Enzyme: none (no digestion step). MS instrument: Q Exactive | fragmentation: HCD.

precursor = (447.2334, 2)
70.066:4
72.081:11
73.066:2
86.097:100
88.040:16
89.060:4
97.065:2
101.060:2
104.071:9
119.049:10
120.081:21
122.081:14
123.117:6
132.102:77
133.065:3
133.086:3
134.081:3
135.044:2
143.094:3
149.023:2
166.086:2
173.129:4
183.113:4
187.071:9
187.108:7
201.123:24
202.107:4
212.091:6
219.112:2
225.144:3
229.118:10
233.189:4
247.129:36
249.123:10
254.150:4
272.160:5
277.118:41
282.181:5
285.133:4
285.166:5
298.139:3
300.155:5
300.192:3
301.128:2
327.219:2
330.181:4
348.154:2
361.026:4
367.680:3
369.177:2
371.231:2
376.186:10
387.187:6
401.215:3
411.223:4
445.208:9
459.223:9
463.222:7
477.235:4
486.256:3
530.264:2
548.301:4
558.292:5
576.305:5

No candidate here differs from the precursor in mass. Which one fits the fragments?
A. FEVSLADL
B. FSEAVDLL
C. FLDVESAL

(A)

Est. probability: 99%
Peaks accounted for:
- 86.097: immonium L/I
- 132.102: y1
- 277.118: b2
- 247.129: y2
- 201.123: SL internal
- 120.081: immonium F
- 88.040: immonium D
- 72.081: immonium V
- 229.118: y2-H2O
- 376.186: b3
- 249.123: a2
- 187.071: AD internal
- 445.208: b4-H2O
- 463.222: b4
- 187.108: VS internal
- 387.187: SLAD internal
- 558.292: b5-H2O
- 282.181: VSL-H2O internal
- 300.155: y3-H2O
- 576.305: b5
- 272.160: SLA internal
- 183.113: SL-H2O internal
- 254.150: SLA-H2O internal
- 173.129: SL-CO internal
- 300.192: VSL internal
- 371.231: VSLA internal